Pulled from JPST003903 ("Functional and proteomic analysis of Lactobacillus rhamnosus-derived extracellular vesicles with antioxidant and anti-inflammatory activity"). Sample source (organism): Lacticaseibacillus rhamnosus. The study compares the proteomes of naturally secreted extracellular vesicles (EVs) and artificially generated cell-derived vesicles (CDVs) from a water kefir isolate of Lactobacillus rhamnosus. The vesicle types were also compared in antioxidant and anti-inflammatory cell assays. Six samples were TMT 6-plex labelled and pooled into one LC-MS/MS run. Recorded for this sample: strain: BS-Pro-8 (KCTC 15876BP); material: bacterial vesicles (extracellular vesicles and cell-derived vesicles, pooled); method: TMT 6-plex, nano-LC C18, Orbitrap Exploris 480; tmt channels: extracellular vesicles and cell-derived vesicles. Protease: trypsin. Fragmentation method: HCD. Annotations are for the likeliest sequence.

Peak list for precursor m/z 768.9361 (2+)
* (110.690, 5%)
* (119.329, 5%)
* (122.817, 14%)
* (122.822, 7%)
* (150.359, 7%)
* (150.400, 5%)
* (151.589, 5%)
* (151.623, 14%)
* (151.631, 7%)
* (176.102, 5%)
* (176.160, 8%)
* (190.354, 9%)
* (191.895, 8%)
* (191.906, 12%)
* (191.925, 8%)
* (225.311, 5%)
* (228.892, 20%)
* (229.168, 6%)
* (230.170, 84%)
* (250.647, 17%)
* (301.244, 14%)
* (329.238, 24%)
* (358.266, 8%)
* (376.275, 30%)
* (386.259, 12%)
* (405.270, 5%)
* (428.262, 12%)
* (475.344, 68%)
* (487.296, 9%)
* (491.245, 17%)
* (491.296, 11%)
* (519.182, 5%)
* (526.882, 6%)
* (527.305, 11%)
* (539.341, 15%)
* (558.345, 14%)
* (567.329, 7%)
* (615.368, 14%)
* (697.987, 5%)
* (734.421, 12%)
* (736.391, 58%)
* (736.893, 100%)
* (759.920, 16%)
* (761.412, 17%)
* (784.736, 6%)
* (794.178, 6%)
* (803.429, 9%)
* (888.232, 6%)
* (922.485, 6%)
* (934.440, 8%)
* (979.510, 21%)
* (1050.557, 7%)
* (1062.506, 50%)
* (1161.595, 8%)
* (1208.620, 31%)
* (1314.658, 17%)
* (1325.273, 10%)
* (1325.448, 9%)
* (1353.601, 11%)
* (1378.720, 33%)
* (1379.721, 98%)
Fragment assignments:
230.170	cleaved tag
301.244	a1
329.238	b1
358.266	a2
376.275	y1
386.259	b2
475.344	y2
558.345	b4
615.368	b5
734.421	y5
759.920	p-H2O^2+
803.429	b7
922.485	y7
979.510	y8
1050.557	y9
1062.506	b10
1208.620	y11
Leading candidate: [TMT6plex]-VGTAGGMGSDVK[TMT6plex] (probable)
Mods: a TMT 6/10/11-plex tag on the N-terminus and a TMT 6/10/11-plex tag on K12; Elemental formula: C59[13C]8H115N15[15N]2O21S; Calculated monoisotopic mass: 1535.8383 Da; Mass error: +12.6 ppm; Explained intensity: 39%; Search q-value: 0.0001; Protein match: Purine nucleoside phosphorylase DeoD-type (deoD, A0A7Y7QHP9); Organism: Lacticaseibacillus rhamnosus; Precursor neutral mass: 1535.858 Da; Residues the ladder does not order: G6-M7, G8-D10